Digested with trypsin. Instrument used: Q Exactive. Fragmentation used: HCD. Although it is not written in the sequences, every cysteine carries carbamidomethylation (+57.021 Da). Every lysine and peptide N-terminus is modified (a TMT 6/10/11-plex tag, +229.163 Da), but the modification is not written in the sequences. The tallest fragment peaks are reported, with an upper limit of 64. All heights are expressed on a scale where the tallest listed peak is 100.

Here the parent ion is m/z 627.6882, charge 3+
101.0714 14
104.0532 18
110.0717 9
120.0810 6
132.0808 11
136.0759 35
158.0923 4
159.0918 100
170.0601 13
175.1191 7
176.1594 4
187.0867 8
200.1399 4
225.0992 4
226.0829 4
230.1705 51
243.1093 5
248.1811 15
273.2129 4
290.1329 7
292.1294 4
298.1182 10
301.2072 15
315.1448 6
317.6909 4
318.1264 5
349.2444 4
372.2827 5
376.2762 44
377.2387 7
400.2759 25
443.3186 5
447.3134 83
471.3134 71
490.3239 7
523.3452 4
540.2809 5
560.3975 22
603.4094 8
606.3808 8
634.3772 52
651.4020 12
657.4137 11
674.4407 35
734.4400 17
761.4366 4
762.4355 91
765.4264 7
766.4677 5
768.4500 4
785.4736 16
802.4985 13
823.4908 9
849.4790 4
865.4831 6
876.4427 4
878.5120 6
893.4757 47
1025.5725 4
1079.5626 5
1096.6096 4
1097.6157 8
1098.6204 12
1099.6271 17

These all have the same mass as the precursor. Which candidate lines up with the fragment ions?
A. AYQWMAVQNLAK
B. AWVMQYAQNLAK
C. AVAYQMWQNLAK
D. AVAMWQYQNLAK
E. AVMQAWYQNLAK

Which one? C, AVAYQMWQNLAK. Matching the b and y ions to the spectrum gives 7 for A, 7 for B, 12 for C, 9 for D and 8 for E.

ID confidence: firm
Peak identities: [(376.2762, "y1"), (447.3134, "y2"), (560.3975, "y3"), (674.4407, "y4"), (802.4985, "y5"), (301.2072, "b1"), (400.2759, "b2"), (471.3134, "b3"), (634.3772, "b4"), (762.4355, "b5"), (893.4757, "b6"), (1079.5626, "b7"), (657.4137, "y4-NH3"), (785.4736, "y5-NH3"), (876.4427, "b6-NH3"), (273.2129, "a1"), (372.2827, "a2"), (443.3186, "a3"), (606.3808, "a4"), (734.4400, "a5"), (865.4831, "a6"), (243.1093, "int. QN"), (290.1329, "int. MW-CO"), (292.1294, "int. YQ"), (315.1448, "int. WQ"), (318.1264, "int. MW"), (101.0714, "Imm-Q"), (104.0532, "Imm-M"), (136.0759, "Imm-Y"), (159.0918, "Imm-W"), (230.1705, "cleaved tag")]
Further peaks fit a co-eluting peptide: FLLYGLSGR [z=2] - y1 175.1191, b2 490.3239, b3 603.4094, y7 765.4264, b4 766.4677, b5 823.4908, y8 878.5120